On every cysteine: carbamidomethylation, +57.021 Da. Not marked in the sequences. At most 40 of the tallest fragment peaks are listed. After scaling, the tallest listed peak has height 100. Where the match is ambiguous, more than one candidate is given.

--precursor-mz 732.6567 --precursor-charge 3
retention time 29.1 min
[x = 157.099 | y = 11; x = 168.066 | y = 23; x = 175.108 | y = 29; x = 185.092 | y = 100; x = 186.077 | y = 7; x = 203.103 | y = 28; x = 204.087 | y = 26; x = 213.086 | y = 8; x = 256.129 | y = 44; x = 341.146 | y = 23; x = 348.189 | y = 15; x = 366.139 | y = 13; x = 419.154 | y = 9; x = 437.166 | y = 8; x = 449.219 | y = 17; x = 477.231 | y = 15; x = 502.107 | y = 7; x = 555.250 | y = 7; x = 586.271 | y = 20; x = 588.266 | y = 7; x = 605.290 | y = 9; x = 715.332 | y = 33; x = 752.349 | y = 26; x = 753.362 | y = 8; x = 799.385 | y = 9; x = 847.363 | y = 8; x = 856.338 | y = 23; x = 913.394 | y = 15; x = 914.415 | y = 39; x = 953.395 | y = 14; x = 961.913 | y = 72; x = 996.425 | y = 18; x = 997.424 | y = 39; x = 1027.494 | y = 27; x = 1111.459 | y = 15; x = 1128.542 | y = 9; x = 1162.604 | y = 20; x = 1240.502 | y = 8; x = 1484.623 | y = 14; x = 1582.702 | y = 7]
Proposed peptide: TTAPDQVDKEDEDFQESNK
Chance of being right: 99%
Mods: none | Formula: C90H138N24O40 | Calculated mass: 2194.9502 Da | Precursor mass error: -0.9 ppm | Explained intensity: 60% | Protein's organism: Homo sapiens | Termini: one end was not made by the enzyme
Matched peaks: 348.189 y3+, 477.231 y4+, 605.290 y5+, 752.349 y6+, 996.425 y8+, 1111.459 y9+, 1240.502 y10+, 1582.702 y13+, 913.394 y15++, 961.913 y16++, 997.424 y17++, 203.103 b2+, 588.266 y5-NH3+, 847.363 y14-NH3++, 953.395 y16-NH3++, 185.092 b2-H2O+, 256.129 b3-H2O+, 175.108 a2+, 213.086 int PD, 341.146 int PDQ

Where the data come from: The material is from Homo sapiens. Sample details: material: depleted plasma; treatment: adalimumab; clinical group: axial spondyloarthritis, non-responder. Digestion protease: trypsin. Acquisition instrument: Q Exactive HF.